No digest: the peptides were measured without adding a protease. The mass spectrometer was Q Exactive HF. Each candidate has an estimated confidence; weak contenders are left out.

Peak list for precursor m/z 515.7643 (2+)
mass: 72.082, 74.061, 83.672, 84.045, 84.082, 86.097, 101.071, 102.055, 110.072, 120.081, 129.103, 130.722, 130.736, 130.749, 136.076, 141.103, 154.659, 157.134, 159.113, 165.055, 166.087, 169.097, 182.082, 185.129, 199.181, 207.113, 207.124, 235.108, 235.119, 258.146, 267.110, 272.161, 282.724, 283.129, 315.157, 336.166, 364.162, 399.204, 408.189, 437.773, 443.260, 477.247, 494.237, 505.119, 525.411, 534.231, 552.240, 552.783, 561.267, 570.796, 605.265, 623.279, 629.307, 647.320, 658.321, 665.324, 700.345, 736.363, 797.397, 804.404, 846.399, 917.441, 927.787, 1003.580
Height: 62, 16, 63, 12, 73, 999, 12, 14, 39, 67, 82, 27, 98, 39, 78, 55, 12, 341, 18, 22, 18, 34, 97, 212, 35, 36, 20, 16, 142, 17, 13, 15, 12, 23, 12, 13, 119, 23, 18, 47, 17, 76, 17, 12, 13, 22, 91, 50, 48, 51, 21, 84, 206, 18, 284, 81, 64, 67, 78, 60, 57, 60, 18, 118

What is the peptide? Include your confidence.
#1 IASTPHELY	99%

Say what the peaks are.
ion	m/z
y1	182.082
y4	561.267
y5	658.321
y7	846.399
y8	917.441
b2	185.129
b3	272.161
b7	736.363
a2	157.134
int(PH-CO)	207.124
int(PH)	235.119
int(HE)	267.110
int(TPH)	336.166
int(PHE)	364.162
int(PHEL)	477.247
Imm-T	74.061
Imm-E-H2O	84.045
Imm-L/I	86.097
Imm-E	102.055
Imm-H	110.072
Imm-Y	136.076

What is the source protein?
Collagen alpha-2(VI) chain (COL6A2, P12110), residues 204 to 212.